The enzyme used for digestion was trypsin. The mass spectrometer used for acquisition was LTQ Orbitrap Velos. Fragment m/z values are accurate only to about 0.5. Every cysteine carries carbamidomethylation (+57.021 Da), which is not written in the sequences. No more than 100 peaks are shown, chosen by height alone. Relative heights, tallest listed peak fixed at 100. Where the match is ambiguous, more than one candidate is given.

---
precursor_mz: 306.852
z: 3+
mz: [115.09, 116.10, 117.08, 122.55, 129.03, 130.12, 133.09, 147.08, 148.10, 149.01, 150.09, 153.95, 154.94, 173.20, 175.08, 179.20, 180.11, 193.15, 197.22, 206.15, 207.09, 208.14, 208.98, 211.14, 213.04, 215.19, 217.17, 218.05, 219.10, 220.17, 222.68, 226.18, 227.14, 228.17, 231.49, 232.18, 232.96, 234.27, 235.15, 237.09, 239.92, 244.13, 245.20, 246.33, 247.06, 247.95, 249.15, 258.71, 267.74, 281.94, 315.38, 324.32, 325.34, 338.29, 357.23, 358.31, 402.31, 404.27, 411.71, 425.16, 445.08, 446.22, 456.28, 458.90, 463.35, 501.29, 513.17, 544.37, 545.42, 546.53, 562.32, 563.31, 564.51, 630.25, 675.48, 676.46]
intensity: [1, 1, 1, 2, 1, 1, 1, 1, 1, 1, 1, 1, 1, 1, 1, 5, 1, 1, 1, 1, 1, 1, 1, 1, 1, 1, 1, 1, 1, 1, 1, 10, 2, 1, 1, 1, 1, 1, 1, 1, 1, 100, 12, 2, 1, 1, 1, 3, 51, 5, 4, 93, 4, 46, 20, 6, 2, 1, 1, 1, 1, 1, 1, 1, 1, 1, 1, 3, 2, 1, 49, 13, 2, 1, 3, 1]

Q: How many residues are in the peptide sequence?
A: It has 8 residues.

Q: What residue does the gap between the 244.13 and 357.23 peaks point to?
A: The gap comes to 113.10. The residue that fits is leucine or isoleucine (L/I), residue mass 113.08.

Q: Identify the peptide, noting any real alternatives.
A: VPHEVIPK
Estimated confidence: fairly confident

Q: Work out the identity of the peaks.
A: y2 at 244.13, b5 at 562.32, b6 2+ at 338.29, y3 at 357.23, b5 isotope at 563.31, y2-H2O at 226.18, y3 isotope at 358.31, b5 2+ at 281.94, b6 at 675.48, b5-H2O at 544.37, b5-H2O isotope at 545.42, b6 isotope at 676.46

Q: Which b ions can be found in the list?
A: b5 and b6.